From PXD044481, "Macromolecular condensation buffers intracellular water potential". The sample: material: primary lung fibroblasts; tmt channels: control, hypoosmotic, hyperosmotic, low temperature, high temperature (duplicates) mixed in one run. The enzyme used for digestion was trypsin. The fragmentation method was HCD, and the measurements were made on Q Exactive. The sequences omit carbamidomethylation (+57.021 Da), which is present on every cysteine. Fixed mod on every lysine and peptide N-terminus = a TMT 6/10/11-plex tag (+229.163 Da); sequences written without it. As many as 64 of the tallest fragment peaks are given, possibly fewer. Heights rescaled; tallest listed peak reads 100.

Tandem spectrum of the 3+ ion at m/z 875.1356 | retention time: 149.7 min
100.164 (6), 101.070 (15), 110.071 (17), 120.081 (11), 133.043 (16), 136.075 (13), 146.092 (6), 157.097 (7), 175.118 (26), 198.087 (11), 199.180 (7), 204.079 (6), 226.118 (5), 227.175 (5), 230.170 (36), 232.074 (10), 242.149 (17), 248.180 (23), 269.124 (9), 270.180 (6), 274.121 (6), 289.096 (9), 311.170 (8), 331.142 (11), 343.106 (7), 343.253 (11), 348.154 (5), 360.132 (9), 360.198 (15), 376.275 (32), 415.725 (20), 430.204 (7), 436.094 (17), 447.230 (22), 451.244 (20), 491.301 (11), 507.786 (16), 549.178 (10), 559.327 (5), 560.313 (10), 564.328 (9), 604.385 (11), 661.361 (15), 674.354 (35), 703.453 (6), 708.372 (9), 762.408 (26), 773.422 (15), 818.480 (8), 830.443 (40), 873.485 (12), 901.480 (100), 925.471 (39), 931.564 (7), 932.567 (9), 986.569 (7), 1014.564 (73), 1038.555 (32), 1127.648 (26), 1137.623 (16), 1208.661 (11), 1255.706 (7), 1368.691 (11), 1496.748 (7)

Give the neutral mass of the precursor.
2622.385 Da. Working: subtract the proton mass 1.00728 from the m/z, then multiply by 3.

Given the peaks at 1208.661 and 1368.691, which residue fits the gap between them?
Gap: 160.030 | Match: cysteine (C) with carbamidomethylation | Residue mass: 160.031

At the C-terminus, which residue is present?
Arginine [R].

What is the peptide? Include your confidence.
LSEDVGALIQCAVLYTTISGQR [very high]

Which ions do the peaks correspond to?
  175.118 y1
  360.198 y3
  447.230 y4
  560.313 y5
  661.361 y6
  762.408 y7
  925.471 y8
  1038.555 y9
  1137.623 y10
  1208.661 y11
  1368.691 y12
  1496.748 y13
  343.253 b1
  559.327 b3
  674.354 b4
  773.422 b5
  830.443 b6
  901.480 b7
  1014.564 b8
  1127.648 b9
  1255.706 b10
  430.204 y4-NH3
  873.485 a7
  986.569 a8
  157.097 int. VG
  199.180 int. LI-CO
  204.079 int. CA-CO
  227.175 int. LI
  232.074 int. CA
  242.149 int. IQ
  289.096 int. QC
  331.142 int. CAV
  360.132 int. QCA
  101.070 Imm-Q
  133.043 Imm-C(cam)
  136.075 Imm-Y
  230.170 whole tag